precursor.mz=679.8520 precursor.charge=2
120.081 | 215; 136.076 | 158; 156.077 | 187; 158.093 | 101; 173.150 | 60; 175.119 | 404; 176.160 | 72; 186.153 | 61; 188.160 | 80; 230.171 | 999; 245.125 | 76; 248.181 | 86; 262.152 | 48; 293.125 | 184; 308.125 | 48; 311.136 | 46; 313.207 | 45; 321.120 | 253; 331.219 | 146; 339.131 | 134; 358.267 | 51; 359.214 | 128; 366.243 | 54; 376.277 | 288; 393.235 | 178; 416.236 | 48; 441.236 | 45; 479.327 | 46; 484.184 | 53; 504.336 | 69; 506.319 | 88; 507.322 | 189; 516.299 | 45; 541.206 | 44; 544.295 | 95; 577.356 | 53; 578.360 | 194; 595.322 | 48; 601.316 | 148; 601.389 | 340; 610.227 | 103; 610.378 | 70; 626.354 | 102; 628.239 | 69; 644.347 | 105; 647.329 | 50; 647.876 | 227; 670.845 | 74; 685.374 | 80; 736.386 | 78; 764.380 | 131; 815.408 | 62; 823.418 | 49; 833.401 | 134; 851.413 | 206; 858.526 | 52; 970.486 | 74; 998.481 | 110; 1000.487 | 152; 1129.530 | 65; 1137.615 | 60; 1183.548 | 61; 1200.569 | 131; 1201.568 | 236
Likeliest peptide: [TMT6plex]-EGQGYSFVSR
Probability: 0.99
Calculated monoisotopic mass: 1357.6829 Da; Matched intensity: 47%; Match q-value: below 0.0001; Observed mass: 1357.689 Da
Fragment ions:
120.081 | 215 (imm F); 136.076 | 158 (imm Y); 156.077 | 187 (unassigned); 158.093 | 101 (y1-NH3); 173.150 | 60 (unassigned); 175.119 | 404 (y1); 176.160 | 72 (unassigned); 186.153 | 61 (unassigned); 188.160 | 80 (unassigned); 230.171 | 999 (tag ion); 245.125 | 76 (y2-NH3); 248.181 | 86 (unassigned); 262.152 | 48 (y2); 293.125 | 184 (unassigned); 308.125 | 48 (int GYS); 311.136 | 46 (unassigned); 313.207 | 45 (unassigned); 321.120 | 253 (unassigned); 331.219 | 146 (a1); 339.131 | 134 (unassigned); 358.267 | 51 (unassigned); 359.214 | 128 (b1); 366.243 | 54 (unassigned); 376.277 | 288 (unassigned); 393.235 | 178 (unassigned); 416.236 | 48 (b2); 441.236 | 45 (unassigned); 479.327 | 46 (unassigned); 484.184 | 53 (unassigned); 504.336 | 69 (unassigned); 506.319 | 88 (unassigned); 507.322 | 189 (unassigned); 516.299 | 45 (a3); 541.206 | 44 (unassigned); 544.295 | 95 (b3); 577.356 | 53 (unassigned); 578.360 | 194 (unassigned); 595.322 | 48 (y5); 601.316 | 148 (b4); 601.389 | 340 (unassigned); 610.227 | 103 (unassigned); 610.378 | 70 (unassigned); 626.354 | 102 (unassigned); 628.239 | 69 (unassigned); 644.347 | 105 (unassigned); 647.329 | 50 (unassigned); 647.876 | 227 (unassigned); 670.845 | 74 (precursor-H2O 2+); 685.374 | 80 (unassigned); 736.386 | 78 (a5); 764.380 | 131 (b5); 815.408 | 62 (y7); 823.418 | 49 (a6); 833.401 | 134 (b6-H2O); 851.413 | 206 (b6); 858.526 | 52 (unassigned); 970.486 | 74 (a7); 998.481 | 110 (b7); 1000.487 | 152 (y9); 1129.530 | 65 (unassigned); 1137.615 | 60 (unassigned); 1183.548 | 61 (unassigned); 1200.569 | 131 (unassigned); 1201.568 | 236 (unassigned)

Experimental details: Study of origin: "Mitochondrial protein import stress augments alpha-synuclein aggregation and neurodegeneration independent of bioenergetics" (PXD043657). Organism of origin: Mus musculus. Sample details: material: spinal cord, Triton X-100 insoluble fraction; extract: 0.5% Triton X-100 insoluble fraction. Digestion enzyme: trypsin. MS/MS acquired on Orbitrap Fusion Lumos.